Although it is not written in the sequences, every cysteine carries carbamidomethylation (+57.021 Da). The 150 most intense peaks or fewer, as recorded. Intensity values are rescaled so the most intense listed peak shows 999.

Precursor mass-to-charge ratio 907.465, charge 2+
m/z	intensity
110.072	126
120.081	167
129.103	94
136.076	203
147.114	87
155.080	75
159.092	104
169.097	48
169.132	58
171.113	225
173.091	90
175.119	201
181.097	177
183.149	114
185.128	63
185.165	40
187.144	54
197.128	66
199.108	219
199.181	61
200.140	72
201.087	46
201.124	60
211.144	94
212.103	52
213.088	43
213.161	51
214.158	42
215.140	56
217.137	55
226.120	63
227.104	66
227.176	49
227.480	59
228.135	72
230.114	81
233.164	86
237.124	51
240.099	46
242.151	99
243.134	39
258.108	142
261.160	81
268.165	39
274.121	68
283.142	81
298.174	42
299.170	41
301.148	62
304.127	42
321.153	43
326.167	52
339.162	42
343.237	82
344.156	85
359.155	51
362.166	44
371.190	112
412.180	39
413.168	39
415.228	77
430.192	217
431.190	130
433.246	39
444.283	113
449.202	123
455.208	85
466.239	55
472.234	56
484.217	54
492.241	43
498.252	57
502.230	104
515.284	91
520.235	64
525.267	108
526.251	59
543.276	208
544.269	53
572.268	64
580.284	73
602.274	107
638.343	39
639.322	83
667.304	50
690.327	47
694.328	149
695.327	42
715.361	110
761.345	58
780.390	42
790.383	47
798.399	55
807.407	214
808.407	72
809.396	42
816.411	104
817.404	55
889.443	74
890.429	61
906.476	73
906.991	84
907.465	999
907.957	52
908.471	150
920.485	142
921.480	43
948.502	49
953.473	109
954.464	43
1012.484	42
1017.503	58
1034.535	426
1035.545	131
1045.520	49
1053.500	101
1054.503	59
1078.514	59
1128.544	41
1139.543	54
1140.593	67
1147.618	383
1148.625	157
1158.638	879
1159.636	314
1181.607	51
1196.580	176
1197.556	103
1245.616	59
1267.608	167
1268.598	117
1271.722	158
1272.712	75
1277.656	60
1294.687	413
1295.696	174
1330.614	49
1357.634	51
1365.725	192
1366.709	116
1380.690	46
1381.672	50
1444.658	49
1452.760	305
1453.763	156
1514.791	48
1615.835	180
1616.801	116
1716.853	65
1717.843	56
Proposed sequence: PTYSAFLNLLNNYQR (firm, 99%)
Calculated monoisotopic mass: 1812.9159 Da
Cleavages seen: 13 of 14
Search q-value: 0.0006
Source protein: Uridylate-specific endoribonuclease (ENDOU, A6QLQ8)
Taxon: Bos taurus
Precursor neutral mass: 1812.915 Da
Labelled peaks:
175.12	y1+
466.24	y3+
580.28	y4+
694.33	y5+
807.41	y6+
920.49	y7+
1034.54	y8+
1147.62	y9+
1294.69	y10+
1365.73	y11+
1452.76	y12+
1615.84	y13+
1716.85	y14+
199.11	b2+
362.17	b3+
449.20	b4+
520.24	b5+
667.30	b6+
780.39	b7+
790.38	y6-NH3+
1017.50	y8-NH3+
1277.66	y10-NH3+
639.32	y10-NH3++
181.10	b2-H2O+
344.16	b3-H2O+
431.19	b4-H2O+
502.23	b5-H2O+
171.11	a2+
492.24	a5+
907.47	precursor++
120.08	imm(F)
136.08	imm(Y)
695.33	y5+ 13C
808.41	y6+ 13C
1035.55	y8+ 13C
1148.63	y9+ 13C
1295.70	y10+ 13C
1453.76	y12+ 13C
1717.84	y14+ 13C

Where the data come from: Derived from Bos taurus. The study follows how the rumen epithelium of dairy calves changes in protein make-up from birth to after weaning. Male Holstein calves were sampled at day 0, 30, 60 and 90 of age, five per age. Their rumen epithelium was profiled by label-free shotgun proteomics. Conditions of this sample: strain: Holstein; material: rumen epithelium. The proteins had been digested by trypsin. The instrument in this experiment was Q Exactive HF; ions were fragmented by HCD.